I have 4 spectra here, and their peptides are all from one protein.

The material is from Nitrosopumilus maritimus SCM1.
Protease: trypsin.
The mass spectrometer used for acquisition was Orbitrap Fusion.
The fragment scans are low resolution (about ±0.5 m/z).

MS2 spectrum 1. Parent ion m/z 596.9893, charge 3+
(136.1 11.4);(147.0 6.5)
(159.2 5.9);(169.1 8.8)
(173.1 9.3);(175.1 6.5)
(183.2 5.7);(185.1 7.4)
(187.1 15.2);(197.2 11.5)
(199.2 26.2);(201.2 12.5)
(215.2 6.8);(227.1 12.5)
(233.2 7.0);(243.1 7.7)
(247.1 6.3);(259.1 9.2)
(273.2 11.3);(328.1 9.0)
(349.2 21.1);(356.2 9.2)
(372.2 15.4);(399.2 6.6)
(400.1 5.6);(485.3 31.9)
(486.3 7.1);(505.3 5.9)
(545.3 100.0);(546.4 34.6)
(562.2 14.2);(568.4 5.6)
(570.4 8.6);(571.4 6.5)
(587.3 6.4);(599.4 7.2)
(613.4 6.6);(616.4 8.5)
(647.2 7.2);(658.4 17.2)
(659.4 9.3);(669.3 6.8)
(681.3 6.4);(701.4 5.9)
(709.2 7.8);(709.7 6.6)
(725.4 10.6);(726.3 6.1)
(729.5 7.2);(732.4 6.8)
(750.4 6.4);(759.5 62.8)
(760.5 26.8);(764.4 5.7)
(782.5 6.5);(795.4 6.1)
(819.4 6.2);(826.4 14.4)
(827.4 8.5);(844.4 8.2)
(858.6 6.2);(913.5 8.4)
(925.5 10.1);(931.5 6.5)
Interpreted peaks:
mz,ion
147.0,y1
175.1,y3++
199.2,a2
201.2,y2-NH3
227.1,b2
273.2,y5++
349.2,y3
356.2,b3
485.3,b4
486.3,b4 iso1
545.3,y5
546.4,y5 iso1
658.4,y6
659.4,y6 iso1
701.4,a6
729.5,b6
759.5,y7
760.5,y7 iso1
826.4,b7-H2O
827.4,b7-H2O iso1
844.4,b7
858.6,y8
931.5,b8
Proposed peptides:
  IIEEIMDSVTIPVMAK 99%

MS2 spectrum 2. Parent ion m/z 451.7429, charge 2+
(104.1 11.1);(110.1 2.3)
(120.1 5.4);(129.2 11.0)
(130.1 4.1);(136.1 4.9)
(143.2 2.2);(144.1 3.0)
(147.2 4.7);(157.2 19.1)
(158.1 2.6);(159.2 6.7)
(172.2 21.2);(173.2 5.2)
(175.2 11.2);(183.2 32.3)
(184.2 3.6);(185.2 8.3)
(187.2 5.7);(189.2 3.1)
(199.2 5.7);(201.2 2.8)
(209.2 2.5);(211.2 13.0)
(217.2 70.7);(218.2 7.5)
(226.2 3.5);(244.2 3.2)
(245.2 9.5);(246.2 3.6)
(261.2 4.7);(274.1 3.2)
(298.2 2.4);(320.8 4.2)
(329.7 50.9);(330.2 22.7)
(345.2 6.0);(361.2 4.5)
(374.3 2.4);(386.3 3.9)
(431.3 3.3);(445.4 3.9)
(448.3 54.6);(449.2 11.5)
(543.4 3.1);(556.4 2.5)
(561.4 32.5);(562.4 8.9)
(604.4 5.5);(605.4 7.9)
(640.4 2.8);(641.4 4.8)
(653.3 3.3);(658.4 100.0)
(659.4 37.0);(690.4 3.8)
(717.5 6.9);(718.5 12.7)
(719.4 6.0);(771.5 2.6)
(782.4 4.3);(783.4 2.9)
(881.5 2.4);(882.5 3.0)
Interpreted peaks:
mz,ion
157.2,y1-H2O
175.2,y1
217.2,a2
245.2,b2
329.7,y6++
361.2,y3
386.3,y7++
431.3,y4-NH3
448.3,y4
449.2,y4 iso1
543.4,y5-H2O
561.4,y5
562.4,y5 iso1
640.4,y6-H2O
641.4,y6-NH3
658.4,y6
659.4,y6 iso1
771.5,y7
Proposed peptides:
  MLPLSGER 99%

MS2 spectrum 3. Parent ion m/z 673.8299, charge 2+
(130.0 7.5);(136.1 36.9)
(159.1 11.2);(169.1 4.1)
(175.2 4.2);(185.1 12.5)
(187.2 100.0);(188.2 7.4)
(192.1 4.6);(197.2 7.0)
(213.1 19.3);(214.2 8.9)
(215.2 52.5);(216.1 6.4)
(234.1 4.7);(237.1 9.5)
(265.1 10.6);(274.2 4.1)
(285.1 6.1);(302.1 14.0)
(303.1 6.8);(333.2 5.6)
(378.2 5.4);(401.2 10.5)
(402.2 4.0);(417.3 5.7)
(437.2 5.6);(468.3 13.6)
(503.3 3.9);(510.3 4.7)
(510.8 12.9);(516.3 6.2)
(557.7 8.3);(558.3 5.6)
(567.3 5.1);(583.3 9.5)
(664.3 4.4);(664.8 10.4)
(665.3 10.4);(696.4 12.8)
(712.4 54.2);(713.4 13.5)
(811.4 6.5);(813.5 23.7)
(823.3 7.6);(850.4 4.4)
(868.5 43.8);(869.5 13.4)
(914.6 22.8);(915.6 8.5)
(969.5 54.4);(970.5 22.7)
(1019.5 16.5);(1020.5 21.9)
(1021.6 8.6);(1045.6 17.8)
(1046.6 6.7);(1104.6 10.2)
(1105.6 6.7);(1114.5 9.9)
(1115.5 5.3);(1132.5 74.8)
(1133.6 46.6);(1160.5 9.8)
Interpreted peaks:
mz,ion
175.2,y1
274.2,a2
302.1,b2
417.3,y4
664.8,p-H2O++
712.4,y7
713.4,y7 iso1
813.5,y8
914.6,y9
915.6,y9 iso1
1045.6,y10
1046.6,y10 iso1
1160.5,y11
Proposed peptides:
  WDMTTPVVNGAR 99%

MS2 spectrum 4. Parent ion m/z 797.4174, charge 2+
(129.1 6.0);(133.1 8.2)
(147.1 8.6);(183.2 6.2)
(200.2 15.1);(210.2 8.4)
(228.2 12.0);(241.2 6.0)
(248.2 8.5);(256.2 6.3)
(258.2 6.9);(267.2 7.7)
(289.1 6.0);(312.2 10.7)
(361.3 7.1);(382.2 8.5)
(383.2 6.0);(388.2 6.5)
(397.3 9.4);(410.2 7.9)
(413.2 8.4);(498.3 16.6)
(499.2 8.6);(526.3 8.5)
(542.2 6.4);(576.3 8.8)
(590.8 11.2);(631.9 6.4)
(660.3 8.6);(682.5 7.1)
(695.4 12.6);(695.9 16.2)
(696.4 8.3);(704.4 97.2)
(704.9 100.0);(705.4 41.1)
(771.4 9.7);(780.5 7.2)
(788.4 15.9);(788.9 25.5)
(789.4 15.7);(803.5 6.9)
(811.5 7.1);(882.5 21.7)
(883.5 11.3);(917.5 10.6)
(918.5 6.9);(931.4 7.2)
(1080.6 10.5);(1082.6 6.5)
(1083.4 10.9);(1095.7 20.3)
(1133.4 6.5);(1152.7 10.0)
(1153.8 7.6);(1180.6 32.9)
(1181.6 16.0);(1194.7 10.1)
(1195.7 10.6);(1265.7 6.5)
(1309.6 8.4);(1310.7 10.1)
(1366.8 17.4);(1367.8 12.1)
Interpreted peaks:
mz,ion
129.1,y1-H2O
147.1,y1
256.2,a3
267.2,b3-NH3
397.3,y3
498.3,y4
682.5,y6
695.4,b8-NH3 or y14-H2O++
704.4,y14++
788.4,p-H2O++
811.5,y7
882.5,y8
883.5,y8 iso1
1095.7,y10
1152.7,y11
1153.8,y11 iso1
1180.6,b13-NH3
1181.6,b13-NH3 iso1
1310.7,y13
Proposed peptides:
  GEPGTGNVAEAITHIK 99%

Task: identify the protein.
pyridoxal 5'-phosphate synthase (glutamine hydrolyzing) (Nmar_1479, A9A4S1).

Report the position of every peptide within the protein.
MLPLSGER (1-8), IIEEIMDSVTIPVMAK (88-103), WDMTTPVVNGAR (141-152), GEPGTGNVAEAITHIK (172-187).

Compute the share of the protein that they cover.
Coverage: 52 of 322 residues, 16%.